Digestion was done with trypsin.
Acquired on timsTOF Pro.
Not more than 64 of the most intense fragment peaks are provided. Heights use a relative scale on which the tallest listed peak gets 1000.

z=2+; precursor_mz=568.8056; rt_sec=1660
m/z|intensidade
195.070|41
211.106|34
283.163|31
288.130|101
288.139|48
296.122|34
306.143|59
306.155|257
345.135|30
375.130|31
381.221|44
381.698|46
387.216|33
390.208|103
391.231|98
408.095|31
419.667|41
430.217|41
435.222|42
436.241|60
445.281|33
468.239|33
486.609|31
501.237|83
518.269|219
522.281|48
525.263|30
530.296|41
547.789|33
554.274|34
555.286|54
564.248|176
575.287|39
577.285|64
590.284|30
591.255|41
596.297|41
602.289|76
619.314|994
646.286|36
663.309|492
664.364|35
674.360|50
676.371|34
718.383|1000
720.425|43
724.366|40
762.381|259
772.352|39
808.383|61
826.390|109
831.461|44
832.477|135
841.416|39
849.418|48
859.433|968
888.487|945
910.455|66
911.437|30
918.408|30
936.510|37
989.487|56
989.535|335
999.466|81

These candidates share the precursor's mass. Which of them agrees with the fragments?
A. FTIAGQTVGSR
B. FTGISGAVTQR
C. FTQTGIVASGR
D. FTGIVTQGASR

D, peptide FTGIVTQGASR. Tally of matched b and y ions: 2 for A, 5 for B, 3 for C and 8 for D.

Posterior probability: 0.99
Interpreted peaks: 390.208 = y4; 518.269 = y5; 619.314 = y6; 718.383 = y7; 831.461 = y8; 888.487 = y9; 989.535 = y10; 306.143 = b3; 501.237 = y5-NH3; 602.289 = y6-NH3; 288.130 = b3-H2O